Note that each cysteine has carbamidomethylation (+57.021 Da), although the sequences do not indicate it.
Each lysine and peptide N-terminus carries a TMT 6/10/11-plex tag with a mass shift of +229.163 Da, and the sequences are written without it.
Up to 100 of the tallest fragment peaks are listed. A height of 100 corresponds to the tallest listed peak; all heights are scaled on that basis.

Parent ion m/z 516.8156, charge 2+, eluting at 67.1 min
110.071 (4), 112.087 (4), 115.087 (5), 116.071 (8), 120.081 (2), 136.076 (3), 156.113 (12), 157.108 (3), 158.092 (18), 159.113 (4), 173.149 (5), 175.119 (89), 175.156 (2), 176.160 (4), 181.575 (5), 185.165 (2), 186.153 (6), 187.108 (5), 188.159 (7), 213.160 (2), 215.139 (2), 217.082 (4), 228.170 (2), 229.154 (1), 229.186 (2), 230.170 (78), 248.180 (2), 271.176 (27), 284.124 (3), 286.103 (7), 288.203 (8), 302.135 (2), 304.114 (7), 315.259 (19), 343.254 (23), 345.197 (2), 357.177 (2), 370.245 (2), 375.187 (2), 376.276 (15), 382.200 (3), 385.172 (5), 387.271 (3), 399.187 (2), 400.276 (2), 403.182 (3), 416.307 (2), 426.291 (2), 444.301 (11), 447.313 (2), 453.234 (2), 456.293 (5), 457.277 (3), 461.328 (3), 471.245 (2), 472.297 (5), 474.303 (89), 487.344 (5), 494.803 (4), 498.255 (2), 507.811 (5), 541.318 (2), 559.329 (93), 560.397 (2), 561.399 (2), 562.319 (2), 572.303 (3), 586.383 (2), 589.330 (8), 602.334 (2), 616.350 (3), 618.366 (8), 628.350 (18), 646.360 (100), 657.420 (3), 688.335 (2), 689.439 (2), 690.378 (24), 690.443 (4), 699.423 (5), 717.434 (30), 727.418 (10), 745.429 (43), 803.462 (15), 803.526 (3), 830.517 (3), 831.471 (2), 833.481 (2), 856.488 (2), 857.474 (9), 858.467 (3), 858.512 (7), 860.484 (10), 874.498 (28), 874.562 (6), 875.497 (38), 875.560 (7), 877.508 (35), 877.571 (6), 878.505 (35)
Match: LTDSVLR
Conf.: confident
Calculated monoisotopic mass: 1031.6178 Da; Error: -1.1 ppm; Matched intensity: 69%; Bond coverage: 6 of 6; Species: Mus musculus; Stretches of unproven order: none
Fragment matches:
R-NH3 immonium 112.087
y1-H2O 157.108
y1-NH3 158.092
internal SV-CO 159.113
y1 175.119
internal VL-CO 185.165
internal SV 187.108
internal VL 213.160
internal TD 217.082
intact tag 230.170
y2-NH3 271.176
internal DSV-H2O 284.124
internal TDS-H2O 286.103
y2 288.203
internal DSV 302.135
internal TDS 304.114
a1 315.259
b1 343.254
y3-NH3 370.245
y3 387.271
internal TDSV 403.182
a2 416.307
b2-H2O 426.291
b2 444.301
y4-H2O 456.293
y4-NH3 457.277
y4 474.303
p-H2O++ 507.811
b3-H2O 541.318
b3 559.329
y5-NH3 572.303
y5 589.330
a4 618.366
b4-H2O 628.350
b4 646.360
y6 690.378
a5 717.434
b5-H2O 727.418
b5 745.429
a6 830.517
b6 858.512

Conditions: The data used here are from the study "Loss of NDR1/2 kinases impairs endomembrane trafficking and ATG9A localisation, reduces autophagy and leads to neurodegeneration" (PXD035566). Species: Mus musculus. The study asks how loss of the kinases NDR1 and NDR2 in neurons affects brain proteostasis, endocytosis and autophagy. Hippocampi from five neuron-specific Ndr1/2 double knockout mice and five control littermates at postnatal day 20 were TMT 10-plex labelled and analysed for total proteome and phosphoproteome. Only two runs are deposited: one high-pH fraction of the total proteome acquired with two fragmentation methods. Sample conditions: strain: C57BL/6J background; material: hippocampus; time: postnatal day 20; extract: total proteome (phospho-enrichment flow-through), high-pH reversed-phase fraction; tmt mix: 5 control and 5 Ndr1/2 double knockout hippocampi; fraction: high-pH fraction 4. Peptides were generated by digestion with trypsin. The spectra come from Orbitrap Eclipse, and fragmentation was by HCD.